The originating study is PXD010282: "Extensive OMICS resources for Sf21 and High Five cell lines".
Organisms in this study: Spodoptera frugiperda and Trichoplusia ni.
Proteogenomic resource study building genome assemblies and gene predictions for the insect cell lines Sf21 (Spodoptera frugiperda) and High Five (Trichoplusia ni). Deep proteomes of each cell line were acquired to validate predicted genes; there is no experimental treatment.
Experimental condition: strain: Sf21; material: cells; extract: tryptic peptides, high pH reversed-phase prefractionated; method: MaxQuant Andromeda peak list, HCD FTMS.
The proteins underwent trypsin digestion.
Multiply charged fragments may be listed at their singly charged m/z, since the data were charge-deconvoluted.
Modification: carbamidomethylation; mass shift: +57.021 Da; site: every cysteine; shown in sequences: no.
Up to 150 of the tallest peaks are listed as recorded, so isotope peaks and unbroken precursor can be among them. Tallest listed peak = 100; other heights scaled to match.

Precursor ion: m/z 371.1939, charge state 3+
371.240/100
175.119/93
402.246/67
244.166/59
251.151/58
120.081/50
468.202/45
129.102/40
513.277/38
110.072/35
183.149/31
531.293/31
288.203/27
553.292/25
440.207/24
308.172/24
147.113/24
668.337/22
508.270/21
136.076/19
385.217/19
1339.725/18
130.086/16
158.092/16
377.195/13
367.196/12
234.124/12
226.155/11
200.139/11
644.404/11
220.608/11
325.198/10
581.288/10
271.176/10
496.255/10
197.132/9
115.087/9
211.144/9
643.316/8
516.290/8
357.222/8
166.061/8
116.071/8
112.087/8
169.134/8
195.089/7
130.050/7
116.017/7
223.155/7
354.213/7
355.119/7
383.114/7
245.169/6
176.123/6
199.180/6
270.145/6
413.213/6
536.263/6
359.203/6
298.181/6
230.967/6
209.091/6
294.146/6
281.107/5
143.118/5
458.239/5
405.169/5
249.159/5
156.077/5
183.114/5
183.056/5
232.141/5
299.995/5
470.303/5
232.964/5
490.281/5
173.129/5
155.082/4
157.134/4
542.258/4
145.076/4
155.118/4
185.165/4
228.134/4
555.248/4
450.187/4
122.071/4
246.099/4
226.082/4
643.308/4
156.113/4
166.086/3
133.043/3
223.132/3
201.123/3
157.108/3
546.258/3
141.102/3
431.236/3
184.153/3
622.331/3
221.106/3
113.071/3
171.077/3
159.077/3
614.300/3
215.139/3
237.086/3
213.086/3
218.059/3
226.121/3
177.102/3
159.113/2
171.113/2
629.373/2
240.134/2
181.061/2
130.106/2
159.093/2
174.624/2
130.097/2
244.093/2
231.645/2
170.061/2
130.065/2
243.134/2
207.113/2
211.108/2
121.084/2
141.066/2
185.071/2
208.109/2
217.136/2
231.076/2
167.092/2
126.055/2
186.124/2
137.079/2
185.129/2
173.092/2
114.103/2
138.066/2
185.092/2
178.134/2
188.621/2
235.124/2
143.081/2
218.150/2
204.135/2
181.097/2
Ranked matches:
#1 LHGCLENLR (0.99)
Molecular formula: C46H78N16O14S
Monoisotopic mass: 1110.5604 Da
Mass error: -0.5 ppm
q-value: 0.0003
Order not shown by the fragments: L1-H2
Peaks accounted for:
| m/z | ion |
|---|---|
| 110.072 | immonium H |
| 112.087 | immonium R-NH3 |
| 133.043 | immonium C(cam) |
| 157.108 | y1-H2O |
| 158.092 | y1-NH3 |
| 175.119 | y1 |
| 176.123 | y1 13C |
| 223.155 | a2 |
| 251.151 | b2 |
| 271.176 | y2-NH3 |
| 288.203 | y2 |
| 308.172 | b3 |
| 355.119 | int HGC |
| 385.217 | y3-NH3 |
| 402.246 | y3 |
| 440.207 | a4 |
| 468.202 | b4 |
| 513.277 | y4-H2O |
| 531.293 | y4 |
| 553.292 | a5 |
| 581.288 | b5 |